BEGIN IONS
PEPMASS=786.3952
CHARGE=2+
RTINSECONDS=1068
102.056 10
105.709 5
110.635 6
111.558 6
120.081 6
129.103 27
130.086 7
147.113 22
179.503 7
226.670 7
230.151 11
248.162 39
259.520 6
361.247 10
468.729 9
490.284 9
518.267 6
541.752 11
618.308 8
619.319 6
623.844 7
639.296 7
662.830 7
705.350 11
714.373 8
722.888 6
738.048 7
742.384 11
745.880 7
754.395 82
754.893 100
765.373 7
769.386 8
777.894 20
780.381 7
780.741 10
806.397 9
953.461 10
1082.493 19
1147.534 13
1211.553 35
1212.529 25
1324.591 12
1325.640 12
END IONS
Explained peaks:
y1: 147.11
y2: 248.16
y3: 361.25
y4: 490.28
y5: 619.32
b5: 618.31
b7: 806.40
b8: 953.46
b9: 1082.49
b9 2+: 541.75
b10: 1211.55
y1-H2O: 129.10
y1-NH3: 130.09
y2-H2O: 230.15
y8-H2O 2+: 468.73
y9-H2O 2+: 518.27
b7-CH4SO: 742.38
p-CH4SO 2+: 754.40
E immonium: 102.06
F immonium: 120.08
p-CH4SO 2+ isotope: 754.89
Likeliest peptide: RQM[+15.9949]SVSTFEEITK
How sure: 99%
Modified residues: oxidation on M3 | Calculated mass: 1570.7661 Da | Matched intensity: 68% | Bond coverage: 7 of 12 | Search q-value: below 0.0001 | Protein match: Large ribosomal subunit protein uL2 (rplB, A0A8S0WLR4) | Protein positions: 14-26 | Taxon: Acididesulfobacillus acetoxydans | Residues the ladder does not order: R1-V5, S6-T7

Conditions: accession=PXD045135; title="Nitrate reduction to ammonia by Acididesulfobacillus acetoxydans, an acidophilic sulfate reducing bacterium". The sample is from Acididesulfobacillus acetoxydans. Recorded for this sample: strain: DSM 29876; material: cells; medium: anoxic basal medium with glycerol and yeast extract; time: mid-exponential phase; treatment: sulfate as electron acceptor (20 mM sulfate). Cleaved with trypsin. MS/MS on Orbitrap Exploris 480, fragmentation by HCD.